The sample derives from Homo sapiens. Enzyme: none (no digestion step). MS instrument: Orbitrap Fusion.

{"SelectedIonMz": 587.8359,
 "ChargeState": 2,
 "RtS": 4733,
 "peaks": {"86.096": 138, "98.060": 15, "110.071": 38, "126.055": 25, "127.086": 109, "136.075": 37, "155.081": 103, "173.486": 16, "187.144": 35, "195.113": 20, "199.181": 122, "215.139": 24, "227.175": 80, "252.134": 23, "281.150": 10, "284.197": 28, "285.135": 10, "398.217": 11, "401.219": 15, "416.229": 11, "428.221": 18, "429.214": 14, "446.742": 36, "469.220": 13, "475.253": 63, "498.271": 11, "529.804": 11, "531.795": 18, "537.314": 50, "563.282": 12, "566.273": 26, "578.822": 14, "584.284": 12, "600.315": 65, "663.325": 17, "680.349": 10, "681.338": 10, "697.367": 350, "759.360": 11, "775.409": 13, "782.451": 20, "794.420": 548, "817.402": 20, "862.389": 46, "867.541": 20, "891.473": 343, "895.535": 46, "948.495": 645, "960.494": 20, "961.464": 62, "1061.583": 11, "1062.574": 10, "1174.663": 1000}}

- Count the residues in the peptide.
  Residue count: 11.

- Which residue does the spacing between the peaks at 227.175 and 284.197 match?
  Observed 57.022, residue mass 57.021, matched to glycine (G).

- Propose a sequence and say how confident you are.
  ILGPPPPSFHL
Conf.: 99%

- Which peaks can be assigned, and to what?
  86.096 imm L/I, 110.071 imm H, 127.086 int. GP-CO, 155.081 int. GP, 195.113 int. PP, 199.181 a2+, 227.175 b2+, 252.134 int. GPP, 284.197 b3+, 285.135 int. FH, 398.217 y3-H2O+, 416.229 y3+, 429.214 int. PPSF, 469.220 int. PSFH, 566.273 int. PPSFH, 600.315 y5+, 663.325 int. PPPSFH, 697.367 y6+, 794.420 y7+, 891.473 y8+, 948.495 y9+, 1061.583 y10+, 1174.663 p+